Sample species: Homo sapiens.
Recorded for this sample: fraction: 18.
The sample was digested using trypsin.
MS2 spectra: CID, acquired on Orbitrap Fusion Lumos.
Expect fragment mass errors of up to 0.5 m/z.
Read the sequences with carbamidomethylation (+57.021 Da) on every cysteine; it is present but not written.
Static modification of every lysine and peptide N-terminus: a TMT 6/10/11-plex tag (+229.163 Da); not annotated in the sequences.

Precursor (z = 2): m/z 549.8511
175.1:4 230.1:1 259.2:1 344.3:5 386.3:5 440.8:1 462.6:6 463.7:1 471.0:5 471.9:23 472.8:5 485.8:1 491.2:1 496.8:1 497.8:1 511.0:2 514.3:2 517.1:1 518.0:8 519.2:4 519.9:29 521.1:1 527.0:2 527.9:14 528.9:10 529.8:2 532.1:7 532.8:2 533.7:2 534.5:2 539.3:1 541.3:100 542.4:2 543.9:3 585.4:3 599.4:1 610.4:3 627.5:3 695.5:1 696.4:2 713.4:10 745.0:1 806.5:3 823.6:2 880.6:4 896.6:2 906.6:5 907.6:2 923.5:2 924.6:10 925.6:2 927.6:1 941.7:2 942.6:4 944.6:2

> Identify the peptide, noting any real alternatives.
RQLPVTR
Reliability: 95%
Next best: none in contention

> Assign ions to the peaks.
precursor-H2O^2+ (541.3); y6 (713.4); b6 (924.6); b1 (386.3); b6-H2O (906.6); y1 (175.1); b3 (627.5); y5 (585.4); b3-NH3 (610.4); b5-NH3 (806.5); b2 (514.3); b6 isotope (925.6)

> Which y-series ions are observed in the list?
y1, y5 and y6.

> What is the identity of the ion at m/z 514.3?
mz=514.3; ion=b2; description=the first 2 residues (RQ), charge 1+